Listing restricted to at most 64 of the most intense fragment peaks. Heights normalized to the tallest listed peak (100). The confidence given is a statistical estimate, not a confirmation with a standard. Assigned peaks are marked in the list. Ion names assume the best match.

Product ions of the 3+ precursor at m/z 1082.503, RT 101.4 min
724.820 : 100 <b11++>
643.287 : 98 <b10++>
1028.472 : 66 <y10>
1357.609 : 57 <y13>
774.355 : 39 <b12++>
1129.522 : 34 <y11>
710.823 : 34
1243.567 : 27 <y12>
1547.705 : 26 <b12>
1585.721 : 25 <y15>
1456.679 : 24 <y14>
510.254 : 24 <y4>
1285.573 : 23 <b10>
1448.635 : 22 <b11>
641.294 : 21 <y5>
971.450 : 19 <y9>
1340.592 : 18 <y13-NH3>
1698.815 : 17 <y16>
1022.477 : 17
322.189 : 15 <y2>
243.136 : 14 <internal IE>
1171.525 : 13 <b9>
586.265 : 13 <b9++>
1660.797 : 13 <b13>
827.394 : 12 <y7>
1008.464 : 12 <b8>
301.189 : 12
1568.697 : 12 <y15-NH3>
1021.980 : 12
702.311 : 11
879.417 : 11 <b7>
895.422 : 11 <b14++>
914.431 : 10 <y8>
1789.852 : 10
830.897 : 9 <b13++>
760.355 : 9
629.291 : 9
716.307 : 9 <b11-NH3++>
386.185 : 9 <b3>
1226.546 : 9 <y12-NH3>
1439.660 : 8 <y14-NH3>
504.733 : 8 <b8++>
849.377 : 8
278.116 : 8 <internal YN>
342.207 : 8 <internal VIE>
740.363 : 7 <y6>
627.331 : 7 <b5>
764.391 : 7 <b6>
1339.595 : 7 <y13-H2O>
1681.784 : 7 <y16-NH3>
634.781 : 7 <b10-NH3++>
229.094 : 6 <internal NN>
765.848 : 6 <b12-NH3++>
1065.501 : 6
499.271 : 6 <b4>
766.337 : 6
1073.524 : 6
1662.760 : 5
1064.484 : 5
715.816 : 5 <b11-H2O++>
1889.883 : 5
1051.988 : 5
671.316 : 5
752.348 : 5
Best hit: FTHLQHDEYNYVIEVNNTGGSSVMGMFR [99%]
Modifications: none | Elemental formula: C142H209N39O45S2 | Calculated mass: 3244.4706 Da | Intensity explained: 84% | Backbone bonds with an ion: 23 of 27 | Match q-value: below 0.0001 | Protein: Phenoloxidase subunit 1 (Q27451) | Location: 476-503 | Observed mass: 3244.487 Da

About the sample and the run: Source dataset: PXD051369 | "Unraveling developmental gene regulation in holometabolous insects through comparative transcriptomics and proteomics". Sampled organism(s): Bombyx mori. Sample conditions: material: whole animal; time: egg, freshly laid (white); stage: egg. For digestion, trypsin was used. The instrument in this experiment was Orbitrap Exploris 480; ions were fragmented by HCD.